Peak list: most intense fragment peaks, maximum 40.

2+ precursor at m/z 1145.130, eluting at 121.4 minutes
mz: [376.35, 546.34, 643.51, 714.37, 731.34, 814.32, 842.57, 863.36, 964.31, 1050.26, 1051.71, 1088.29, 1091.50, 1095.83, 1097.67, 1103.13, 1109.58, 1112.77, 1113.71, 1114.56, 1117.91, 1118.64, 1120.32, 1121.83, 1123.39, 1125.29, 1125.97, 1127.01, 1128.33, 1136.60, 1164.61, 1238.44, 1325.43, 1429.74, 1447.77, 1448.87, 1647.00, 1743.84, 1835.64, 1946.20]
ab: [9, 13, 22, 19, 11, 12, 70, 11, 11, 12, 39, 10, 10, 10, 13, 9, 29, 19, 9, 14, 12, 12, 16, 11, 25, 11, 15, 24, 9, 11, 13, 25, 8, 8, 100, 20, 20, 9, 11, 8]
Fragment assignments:
  376.35 y1
  546.34 y3
  643.51 b4
  714.37 b5
  814.32 a6
  842.57 b6
  863.36 y6
  964.31 y7
  1051.71 y8
  1097.67 a8
  1164.61 y9
  1238.44 b9
  1325.43 b10
  1429.74 y11-H2O
  1447.77 y11
  1448.87 y11 M+1
  1647.00 y13
  1743.84 b14
Sequences that fit:
  [TMT6plex]-INGEAQPWLSTSTEGLK[TMT6plex] [high, 99%]
PTMs: a TMT 6/10/11-plex tag on the N-terminus and a TMT 6/10/11-plex tag on K17
Theoretical neutral mass: 2288.2418 Da
Bonds covered: 9 of 16
From protein: Interferon regulatory factor 2-binding protein 2 (IRF2BP2, Q7Z5L9)
Species: Homo sapiens
Measured neutral mass: 2288.245 Da
Residues whose order the peaks leave open: I1-E4, P7-W8, S12-E14, G15-L16

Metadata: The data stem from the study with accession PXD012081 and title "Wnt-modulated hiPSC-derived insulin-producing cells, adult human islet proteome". Sample organism: Homo sapiens. Sample conditions: run type: fraction series; material: hiPSC-derived pancreatic endocrine cells and adult pancreatic islets (mixed in TMT pool); extract: basic pH reversed-phase peptide fraction. Protein cleavage by trypsin. Precursors were fragmented using CID; instrument: Orbitrap Fusion. Fragment m/z values are accurate only to about 0.5.